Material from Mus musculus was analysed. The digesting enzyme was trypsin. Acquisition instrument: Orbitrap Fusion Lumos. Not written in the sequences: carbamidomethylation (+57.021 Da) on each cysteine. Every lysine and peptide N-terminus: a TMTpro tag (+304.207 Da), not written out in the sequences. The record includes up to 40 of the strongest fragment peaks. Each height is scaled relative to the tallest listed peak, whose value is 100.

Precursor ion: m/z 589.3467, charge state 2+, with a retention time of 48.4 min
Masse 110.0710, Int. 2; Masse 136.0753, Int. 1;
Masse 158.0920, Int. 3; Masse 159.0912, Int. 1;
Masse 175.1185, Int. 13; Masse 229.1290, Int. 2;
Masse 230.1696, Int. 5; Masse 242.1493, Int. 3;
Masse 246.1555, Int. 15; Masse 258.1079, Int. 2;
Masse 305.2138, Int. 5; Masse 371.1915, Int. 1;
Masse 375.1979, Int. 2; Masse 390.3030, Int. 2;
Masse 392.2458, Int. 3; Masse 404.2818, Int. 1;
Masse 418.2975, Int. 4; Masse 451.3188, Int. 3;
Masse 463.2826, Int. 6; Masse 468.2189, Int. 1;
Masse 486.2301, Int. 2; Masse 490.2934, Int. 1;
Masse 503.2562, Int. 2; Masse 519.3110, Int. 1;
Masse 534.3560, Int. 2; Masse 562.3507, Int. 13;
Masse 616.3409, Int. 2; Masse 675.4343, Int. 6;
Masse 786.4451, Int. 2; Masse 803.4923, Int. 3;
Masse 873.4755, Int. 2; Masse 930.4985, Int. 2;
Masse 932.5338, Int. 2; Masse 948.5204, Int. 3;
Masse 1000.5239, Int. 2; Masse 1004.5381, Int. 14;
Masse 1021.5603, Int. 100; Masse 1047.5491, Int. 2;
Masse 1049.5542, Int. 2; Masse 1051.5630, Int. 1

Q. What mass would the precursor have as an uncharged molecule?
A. A neutral mass of 1176.679 Da follows from (m/z − 1.00728) × 2.

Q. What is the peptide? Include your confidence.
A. SAVLQEAR
Confidence: very high
Next best: nothing close

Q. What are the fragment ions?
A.
158.0920  y1-NH3
175.1185  y1
229.1290  y2-NH3
246.1555  y2
305.2138  cleaved tag
371.1915  LQE internal
375.1979  y3
392.2458  b1
463.2826  b2
486.2301  y4-NH3
503.2562  y4
534.3560  a3
562.3507  b3
616.3409  y5
675.4343  b4
786.4451  y7
803.4923  b5
932.5338  b6

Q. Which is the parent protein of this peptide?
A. Coatomer subunit gamma-2 (Copg2, Q9QXK3), residues 25 to 32; number of other genes with the same peptide: 1.